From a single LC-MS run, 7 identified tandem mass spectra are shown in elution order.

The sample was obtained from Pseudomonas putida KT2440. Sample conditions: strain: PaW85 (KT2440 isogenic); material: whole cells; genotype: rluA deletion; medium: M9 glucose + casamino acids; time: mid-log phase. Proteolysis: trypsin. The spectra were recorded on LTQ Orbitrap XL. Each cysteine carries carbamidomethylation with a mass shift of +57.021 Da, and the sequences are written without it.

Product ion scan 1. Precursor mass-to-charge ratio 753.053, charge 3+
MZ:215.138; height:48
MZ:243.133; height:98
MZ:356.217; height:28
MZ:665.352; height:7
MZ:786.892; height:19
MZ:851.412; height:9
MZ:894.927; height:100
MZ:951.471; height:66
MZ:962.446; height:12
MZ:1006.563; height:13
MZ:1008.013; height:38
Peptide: LEILSENEGEHGGYKEIIAR
Est. probability: 90%
Elemental formula: C98H157N27O34; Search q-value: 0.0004; Taxon: Pseudomonas putida; Neutral mass: 2256.137 Da
Labelled peaks: 1006.563: y9; 665.352: y12^2; 786.892: y14^2; 851.412: y15^2; 894.927: y16^2; 951.471: y17^2; 1008.013: y18^2; 243.133: b2; 356.217: b3; 215.138: a2

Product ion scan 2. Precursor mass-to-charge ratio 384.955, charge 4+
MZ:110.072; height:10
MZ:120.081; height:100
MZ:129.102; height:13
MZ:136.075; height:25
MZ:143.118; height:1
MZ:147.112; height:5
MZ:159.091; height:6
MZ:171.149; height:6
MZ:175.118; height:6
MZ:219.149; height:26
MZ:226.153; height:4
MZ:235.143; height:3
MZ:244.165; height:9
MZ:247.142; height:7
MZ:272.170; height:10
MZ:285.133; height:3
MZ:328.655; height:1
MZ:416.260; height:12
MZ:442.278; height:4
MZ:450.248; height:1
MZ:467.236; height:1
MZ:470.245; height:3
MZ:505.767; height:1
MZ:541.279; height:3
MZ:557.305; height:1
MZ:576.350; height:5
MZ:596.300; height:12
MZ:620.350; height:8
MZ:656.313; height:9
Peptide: FVVYEWHFGKPK
Est. probability: 99%
Elemental formula: C78H105N17O16; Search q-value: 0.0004; Taxon: Pseudomonas putida; Neutral mass: 1535.791 Da
Labelled peaks: 147.112: y1; 244.165: y2; 576.350: y5; 450.248: y7^2; 596.300: y9^2; 247.142: b2; 129.102: y1-H2O; 226.153: y2-H2O; 505.767: y8-H2O^2; 219.149: a2; 285.133: int(HF); 110.072: H immonium; 120.081: F immonium; 136.075: Y immonium; 159.091: W immonium

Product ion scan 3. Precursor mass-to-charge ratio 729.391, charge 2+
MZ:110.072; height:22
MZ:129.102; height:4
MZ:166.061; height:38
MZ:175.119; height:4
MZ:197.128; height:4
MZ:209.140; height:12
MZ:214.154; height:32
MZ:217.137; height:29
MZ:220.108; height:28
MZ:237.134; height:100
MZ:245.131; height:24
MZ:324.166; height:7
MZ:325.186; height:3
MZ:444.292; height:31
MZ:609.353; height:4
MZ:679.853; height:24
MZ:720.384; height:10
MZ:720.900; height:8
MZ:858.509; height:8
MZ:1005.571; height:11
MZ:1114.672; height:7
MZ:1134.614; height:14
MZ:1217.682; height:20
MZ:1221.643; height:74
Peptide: VHSEFSLVDGLVR
Est. probability: 99%
Elemental formula: C65H104N18O20; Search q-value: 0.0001; Taxon: Pseudomonas putida; Neutral mass: 1456.767 Da
Labelled peaks: 175.119: y1; 444.292: y4; 858.509: y8; 1005.571: y9; 1134.614: y10; 1221.643: y11; 679.853: y12^2; 237.134: b2; 324.166: b3; 209.140: a2; 720.384: prec-H2O^2; 110.072: H immonium

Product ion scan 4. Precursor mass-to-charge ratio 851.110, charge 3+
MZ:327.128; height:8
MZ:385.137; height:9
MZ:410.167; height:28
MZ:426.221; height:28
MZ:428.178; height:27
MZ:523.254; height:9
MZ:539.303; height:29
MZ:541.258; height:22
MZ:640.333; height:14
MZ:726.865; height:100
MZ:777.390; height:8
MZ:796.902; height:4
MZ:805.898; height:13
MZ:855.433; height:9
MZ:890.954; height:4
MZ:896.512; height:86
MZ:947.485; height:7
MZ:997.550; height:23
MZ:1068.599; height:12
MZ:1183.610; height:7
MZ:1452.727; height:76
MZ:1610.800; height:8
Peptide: ESQTLVLAVGTPGDDATPFIIHNR
Est. probability: 99%
Elemental formula: C112H179N31O37; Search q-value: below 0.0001; Taxon: Pseudomonas putida; Neutral mass: 2550.308 Da
Labelled peaks: 426.221: y3; 539.303: y4; 896.512: y7; 997.550: y8; 1068.599: y9; 1183.610: y10; 1452.727: y13; 726.865: y13^2; 777.390: y14^2; 1610.800: y15; 805.898: y15^2; 855.433: y16^2; 890.954: y17^2; 947.485: y18^2; 796.902: y15-H2O^2; 327.128: b3-H2O; 428.178: b4-H2O; 541.258: b5-H2O; 640.333: b6-H2O; 385.137: int(PGDD)

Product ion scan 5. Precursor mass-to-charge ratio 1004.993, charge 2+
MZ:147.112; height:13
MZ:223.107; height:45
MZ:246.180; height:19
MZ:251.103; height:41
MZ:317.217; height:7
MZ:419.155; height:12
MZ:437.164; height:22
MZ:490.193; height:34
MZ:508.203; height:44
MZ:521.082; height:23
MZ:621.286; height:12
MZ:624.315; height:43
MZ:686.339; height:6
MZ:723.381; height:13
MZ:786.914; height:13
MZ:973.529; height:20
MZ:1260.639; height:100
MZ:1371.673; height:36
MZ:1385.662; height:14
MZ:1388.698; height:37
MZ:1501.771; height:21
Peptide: SYADALQGTEHLVCFAVK
Est. probability: 99%
Elemental formula: C89H137N23O28S; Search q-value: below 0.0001; Taxon: Pseudomonas putida; Neutral mass: 2007.971 Da
Labelled peaks: 147.112: y1; 246.180: y2; 317.217: y3; 624.315: y5; 723.381: y6; 973.529: y8; 1260.639: y11; 1388.698: y12; 1501.771: y13; 786.914: y14^2; 251.103: b2; 437.164: b4; 508.203: b5; 621.286: b6; 1385.662: b13; 1371.673: y12-NH3; 686.339: y12-NH3^2; 419.155: b4-H2O; 490.193: b5-H2O; 223.107: a2

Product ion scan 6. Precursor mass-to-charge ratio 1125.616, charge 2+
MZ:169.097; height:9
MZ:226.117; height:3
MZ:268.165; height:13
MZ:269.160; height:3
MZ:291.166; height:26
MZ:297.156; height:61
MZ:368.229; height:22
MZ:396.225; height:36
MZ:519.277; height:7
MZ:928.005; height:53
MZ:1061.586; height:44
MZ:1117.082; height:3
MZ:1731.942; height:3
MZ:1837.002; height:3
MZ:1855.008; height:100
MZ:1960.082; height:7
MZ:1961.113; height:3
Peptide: GAPAVPANFLRPIIQADLDSGK
Est. probability: 90%
Elemental formula: C101H164N28O30; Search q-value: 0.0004; Taxon: Pseudomonas putida; Neutral mass: 2249.217 Da
Labelled peaks: 291.166: y3; 519.277: y5; 1855.008: y17; 928.005: y17^2; 1061.586: y20^2; 226.117: b3; 297.156: b4; 396.225: b5; 1731.942: b17; 1837.002: y17-H2O; 269.160: a4; 368.229: a5; 169.097: int(AP); 268.165: int(PAV)

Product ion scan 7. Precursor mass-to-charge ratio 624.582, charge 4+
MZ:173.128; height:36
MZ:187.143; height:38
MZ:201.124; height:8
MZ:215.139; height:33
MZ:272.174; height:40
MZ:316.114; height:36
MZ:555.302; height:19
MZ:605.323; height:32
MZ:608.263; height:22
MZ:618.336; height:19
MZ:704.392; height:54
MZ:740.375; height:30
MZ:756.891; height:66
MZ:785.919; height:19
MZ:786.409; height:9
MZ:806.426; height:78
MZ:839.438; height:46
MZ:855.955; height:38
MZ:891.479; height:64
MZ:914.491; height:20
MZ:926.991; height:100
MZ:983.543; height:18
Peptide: LTDAEIAAVVGHEIAHALREHSR
Est. probability: 90%
Elemental formula: C107H175N35O34; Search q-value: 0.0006; Taxon: Pseudomonas putida; Neutral mass: 2494.299 Da
Labelled peaks: 756.891: y13^2; 806.426: y14^2; 855.955: y15^2; 891.479: y16^2; 926.991: y17^2; 618.336: y17^3; 215.139: b2; 983.543: b10; 187.143: a2; 316.114: int(DAE)